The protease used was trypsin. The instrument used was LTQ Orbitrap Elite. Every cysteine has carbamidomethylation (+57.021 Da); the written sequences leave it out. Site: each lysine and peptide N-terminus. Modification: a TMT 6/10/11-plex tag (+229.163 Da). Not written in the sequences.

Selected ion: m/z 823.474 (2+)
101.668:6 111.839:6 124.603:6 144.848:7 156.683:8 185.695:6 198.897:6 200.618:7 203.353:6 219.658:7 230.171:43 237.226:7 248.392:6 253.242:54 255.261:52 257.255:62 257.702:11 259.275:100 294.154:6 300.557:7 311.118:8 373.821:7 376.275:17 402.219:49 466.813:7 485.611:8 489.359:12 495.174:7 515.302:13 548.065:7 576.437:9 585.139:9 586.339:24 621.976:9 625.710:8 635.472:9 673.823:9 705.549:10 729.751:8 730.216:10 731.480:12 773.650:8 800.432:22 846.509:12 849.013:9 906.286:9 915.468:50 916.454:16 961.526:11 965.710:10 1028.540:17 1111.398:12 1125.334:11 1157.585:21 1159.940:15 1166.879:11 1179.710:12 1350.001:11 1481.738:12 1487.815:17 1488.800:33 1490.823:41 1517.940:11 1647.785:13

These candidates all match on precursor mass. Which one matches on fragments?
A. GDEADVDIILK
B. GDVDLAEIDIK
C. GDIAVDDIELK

Result: C, GDIAVDDIELK. In terms of matched b and y ions, the counts are 4 for A, 6 for B and 12 for C.

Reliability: 99%
Assignments:
230.171: cleaved tag
376.275: y1
402.219: b2
489.359: y2
515.302: b3
586.339: b4
731.480: y4
800.432: b6
846.509: y5
915.468: b7
961.526: y6
1028.540: b8
1157.585: b9